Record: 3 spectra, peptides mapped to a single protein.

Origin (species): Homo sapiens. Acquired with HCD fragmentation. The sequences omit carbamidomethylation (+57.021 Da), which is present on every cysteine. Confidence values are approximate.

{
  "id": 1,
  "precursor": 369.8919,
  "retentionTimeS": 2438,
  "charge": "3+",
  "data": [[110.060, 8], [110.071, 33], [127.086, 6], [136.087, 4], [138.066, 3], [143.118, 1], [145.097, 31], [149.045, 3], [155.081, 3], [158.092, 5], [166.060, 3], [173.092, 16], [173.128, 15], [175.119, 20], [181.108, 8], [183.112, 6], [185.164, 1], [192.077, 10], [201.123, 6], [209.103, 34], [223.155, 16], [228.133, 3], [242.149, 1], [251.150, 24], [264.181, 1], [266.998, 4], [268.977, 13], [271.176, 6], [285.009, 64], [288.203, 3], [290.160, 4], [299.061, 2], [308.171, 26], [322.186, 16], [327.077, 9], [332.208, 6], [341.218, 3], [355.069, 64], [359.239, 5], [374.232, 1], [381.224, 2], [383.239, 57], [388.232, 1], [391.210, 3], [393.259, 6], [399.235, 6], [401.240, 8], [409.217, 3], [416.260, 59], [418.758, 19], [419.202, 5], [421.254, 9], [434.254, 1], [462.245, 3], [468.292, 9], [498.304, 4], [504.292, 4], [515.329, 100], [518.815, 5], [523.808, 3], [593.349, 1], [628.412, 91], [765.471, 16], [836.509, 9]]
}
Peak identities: y1 (175.12), y2 (288.20), y3 (359.24), y4 (416.26), y5 (515.33), y6 (628.41), y7 (765.47), y7^2 (383.24), y8 (836.51), y8^2 (418.76), y9^2 (468.29), y10^2 (518.82), b2 (173.09), y1-17 (158.09), y2-17 (271.18), y4-17 (399.24), y5-17 (498.30), b2-18 (155.08), b5-18 (462.25), a2 (145.10), internal TV-28 (173.13), internal AH-28 (181.11), internal TV-18 (183.11), internal TV (201.12), internal AH (209.10), internal HL-28 (223.16), internal VGA (228.13), internal GAL (242.15), internal HL (251.15), internal VAH (308.17), internal AHL (322.19), internal LVGA (341.22), internal TVAH (409.22), internal VAHL (421.25), immonium H (110.07)
Peptide call: ATVAHLVGALR
Confidence in the match: confident, 99%
Alternatives: none in contention

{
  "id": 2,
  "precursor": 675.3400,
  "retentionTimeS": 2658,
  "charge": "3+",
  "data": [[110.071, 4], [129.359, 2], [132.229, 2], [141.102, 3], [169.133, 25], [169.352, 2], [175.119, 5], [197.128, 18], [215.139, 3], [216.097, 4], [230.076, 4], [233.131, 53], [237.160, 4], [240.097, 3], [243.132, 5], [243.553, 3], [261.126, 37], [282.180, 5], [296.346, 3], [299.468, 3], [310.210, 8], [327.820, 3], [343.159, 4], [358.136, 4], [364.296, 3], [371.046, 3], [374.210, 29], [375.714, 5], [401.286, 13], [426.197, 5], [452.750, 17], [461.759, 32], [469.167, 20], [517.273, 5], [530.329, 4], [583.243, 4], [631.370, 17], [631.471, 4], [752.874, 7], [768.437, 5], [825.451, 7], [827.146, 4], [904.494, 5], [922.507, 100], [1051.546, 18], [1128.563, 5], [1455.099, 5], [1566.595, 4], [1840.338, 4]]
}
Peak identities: y1 (175.12), y3 (401.29), y4 (530.33), y5 (631.37), y6 (768.44), y7 (825.45), y8 (922.51), y8^2 (461.76), y9 (1051.55), b2 (261.13), b3 (374.21), y6-18^2 (375.71), y8-18 (904.49), y8-18^2 (452.75), y9-18^2 (517.27), y13-17^2 (752.87), b2-64 (197.13), b3-64 (310.21), a2 (233.13), internal LE-28 (215.14), internal ND (230.08), internal LE (243.13), internal NDL (343.16), internal QND (358.14), immonium H (110.07)
Peptide call: M[Oxidation]LLEQNDLEPGHTELLR
Confidence in the match: confident, 99%
Alternatives: none in contention

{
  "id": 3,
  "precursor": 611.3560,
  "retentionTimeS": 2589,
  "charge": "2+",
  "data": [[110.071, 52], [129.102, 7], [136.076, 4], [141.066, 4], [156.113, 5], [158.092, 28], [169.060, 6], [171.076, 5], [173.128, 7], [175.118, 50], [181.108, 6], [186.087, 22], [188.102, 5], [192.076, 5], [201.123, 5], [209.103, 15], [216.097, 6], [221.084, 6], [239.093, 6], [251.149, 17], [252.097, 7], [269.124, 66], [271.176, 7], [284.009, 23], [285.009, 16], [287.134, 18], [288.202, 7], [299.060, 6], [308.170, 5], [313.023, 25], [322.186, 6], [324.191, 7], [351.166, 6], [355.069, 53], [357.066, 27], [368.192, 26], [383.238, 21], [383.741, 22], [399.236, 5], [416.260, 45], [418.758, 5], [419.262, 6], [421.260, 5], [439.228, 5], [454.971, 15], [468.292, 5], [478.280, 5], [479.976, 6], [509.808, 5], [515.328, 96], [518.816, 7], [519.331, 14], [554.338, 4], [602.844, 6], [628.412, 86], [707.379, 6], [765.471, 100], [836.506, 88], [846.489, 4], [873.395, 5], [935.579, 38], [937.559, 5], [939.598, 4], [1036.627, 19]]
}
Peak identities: y1 (175.12), y2 (288.20), y4 (416.26), y5 (515.33), y6 (628.41), y7 (765.47), y7^2 (383.24), y8 (836.51), y8^2 (418.76), y9 (935.58), y9^2 (468.29), y10 (1036.63), y10^2 (518.82), y11^2 (554.34), b2 (186.09), b3 (287.13), b7 (707.38), y2-17 (271.18), y4-17 (399.24), y10-18^2 (509.81), b2-17 (169.06), b3-18 (269.12), b4-18 (368.19), b5-18 (439.23), a2 (158.09), precursor-17^2 (602.84), internal TV-28 (173.13), internal AH-28 (181.11), internal TV (201.12), internal AH (209.10), internal HL (251.15), internal VAH (308.17), internal AHL (322.19), immonium H (110.07)
Peptide call: NATVAHLVGALR
Confidence in the match: confident, 99%
Alternatives: none in contention

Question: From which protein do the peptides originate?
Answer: FAS-associated death domain protein (FADD, Q13158).

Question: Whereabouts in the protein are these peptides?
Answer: MLLEQNDLEPGHTELLR (48-64), NATVAHLVGALR (155-166), ATVAHLVGALR (156-166).

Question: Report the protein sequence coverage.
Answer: 29 of 208 amino acid residues (14%).